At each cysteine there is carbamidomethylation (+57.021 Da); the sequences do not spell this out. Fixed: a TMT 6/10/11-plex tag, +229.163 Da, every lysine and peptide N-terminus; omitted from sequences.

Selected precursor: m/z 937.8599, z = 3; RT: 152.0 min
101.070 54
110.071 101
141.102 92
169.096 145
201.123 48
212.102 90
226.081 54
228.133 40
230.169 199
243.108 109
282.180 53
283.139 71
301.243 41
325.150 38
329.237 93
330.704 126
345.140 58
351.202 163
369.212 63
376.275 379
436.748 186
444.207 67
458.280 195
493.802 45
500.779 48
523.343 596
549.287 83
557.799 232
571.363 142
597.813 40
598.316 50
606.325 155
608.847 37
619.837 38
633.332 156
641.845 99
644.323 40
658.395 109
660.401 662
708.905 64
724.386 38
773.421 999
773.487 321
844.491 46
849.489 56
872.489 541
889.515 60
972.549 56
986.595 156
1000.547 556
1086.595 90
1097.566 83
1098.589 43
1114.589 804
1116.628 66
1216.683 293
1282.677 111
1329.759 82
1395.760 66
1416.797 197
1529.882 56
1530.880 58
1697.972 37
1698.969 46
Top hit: VELSDVQNPAISITENVLHFK (confident)
Chemical formula: C121[13C]8H209N29[15N]2O38 | Bond coverage: 17 of 20 | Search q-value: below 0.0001
Peak labels: {"y(1) +K": 376.275, "y(2) +F": 523.343, "y(3) +H": 660.401, "y(3)^2+": 330.704, "y(4) +L": 773.487, "y(6) +NV": 986.595, "y(6)^2+": 493.802, "y(8) +TE": 1216.683, "y(8)^2+": 608.847, "y(9) +I": 1329.759, "y(10) +S": 1416.797, "y(10)^2+": 708.905, "y(11) +I": 1529.882, "y(13) +PA": 1697.972, "y(13)^2+": 849.489, "b(1) +V": 329.237, "b(2) +E": 458.280, "b(3) +L": 571.363, "b(4) +S": 658.395, "b(5) +D": 773.421, "b(6) +V": 872.489, "b(7) +Q": 1000.547, "b(8) +N": 1114.589, "b(10) +PA": 1282.677, "b(11) +I": 1395.760, "b(8)-17": 1097.566, "a(1)": 301.243, "a(6)": 844.491, "a(7)": 972.549, "a(8)": 1086.595, "internal-PA-28": 141.102, "internal-PA": 169.096, "internal-LS": 201.123, "internal-NP": 212.102, "internal-VQ": 228.133, "internal-QN": 243.108, "internal-PAI": 282.180, "internal-NPA": 283.139, "internal-TEN": 345.140, "internal-PAIS": 369.212, "internal-TENV": 444.207, "immonium Q": 101.070, "immonium H": 110.071, "tag ion": 230.169, "y(11) M+1": 1530.880, "y(13) M+1": 1698.969}

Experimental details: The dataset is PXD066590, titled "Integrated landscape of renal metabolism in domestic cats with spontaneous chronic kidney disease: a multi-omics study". Biological source: Felis catus. Sample conditions: material: kidney cortex. Protein cleavage by trypsin. Spectrometer: Orbitrap Fusion Lumos.